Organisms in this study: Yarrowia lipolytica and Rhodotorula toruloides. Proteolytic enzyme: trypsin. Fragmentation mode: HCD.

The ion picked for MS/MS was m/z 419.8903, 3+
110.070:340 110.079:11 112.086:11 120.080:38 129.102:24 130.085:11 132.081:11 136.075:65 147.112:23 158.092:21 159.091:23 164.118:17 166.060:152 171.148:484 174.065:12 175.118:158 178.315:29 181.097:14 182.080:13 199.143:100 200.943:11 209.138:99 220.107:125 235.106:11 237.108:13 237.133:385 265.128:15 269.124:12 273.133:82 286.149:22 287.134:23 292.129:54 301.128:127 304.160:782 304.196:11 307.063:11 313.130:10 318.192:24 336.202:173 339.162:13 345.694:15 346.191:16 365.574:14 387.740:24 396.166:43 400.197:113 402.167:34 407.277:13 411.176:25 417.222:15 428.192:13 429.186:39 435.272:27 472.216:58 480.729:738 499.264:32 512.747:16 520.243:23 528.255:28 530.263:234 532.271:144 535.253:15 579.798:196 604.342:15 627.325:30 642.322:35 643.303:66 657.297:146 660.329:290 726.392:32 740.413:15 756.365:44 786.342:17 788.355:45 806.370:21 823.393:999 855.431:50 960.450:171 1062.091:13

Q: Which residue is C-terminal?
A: That is arginine (R).

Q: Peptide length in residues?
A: 10 residues in total.

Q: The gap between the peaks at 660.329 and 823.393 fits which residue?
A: The gap amounts to 163.064; the matching residue is tyrosine (Y) at residue mass 163.063.

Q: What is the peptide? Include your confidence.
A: VVVHYQIDER (firm, 99%)

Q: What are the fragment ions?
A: {"823.393": "y6+", "304.160": "y2+", "480.729": "y7++", "171.148": "a2+", "237.133": "int. VH", "110.070": "Imm-H", "660.329": "y5+", "530.263": "y8++", "579.798": "y9++", "336.202": "int. VVH", "960.450": "y7+", "175.118": "y1+", "532.271": "y4+", "301.128": "int. HY", "400.197": "int. VHY", "199.143": "b2+", "209.138": "int. VH-CO", "273.133": "int. HY-CO", "643.303": "y5-NH3+", "136.075": "Imm-Y", "472.216": "y7-NH3++", "292.129": "int. YQ", "429.186": "int. HYQ", "642.322": "y5-H2O+", "726.392": "b6+", "499.264": "int. VVHY", "528.255": "int. VHYQ", "435.272": "b4+", "287.134": "y2-NH3+", "286.149": "y2-H2O+", "158.092": "y1-NH3+", "806.370": "y6-NH3+", "407.277": "a4+", "112.086": "Imm-R-NH3"}

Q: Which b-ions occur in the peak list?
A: b2, b4 and b6.

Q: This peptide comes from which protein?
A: RHTO0S01e16754g1_1 (RHTO0S_01e16754g, A0A061AF91, Rhodotorula toruloides), residues 355 to 364 (shared; other genes: 2).

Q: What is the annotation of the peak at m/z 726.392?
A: You are looking at b6+ at m/z 726.392, which corresponds to the first 6 residues (VVVHYQ), charge 1+.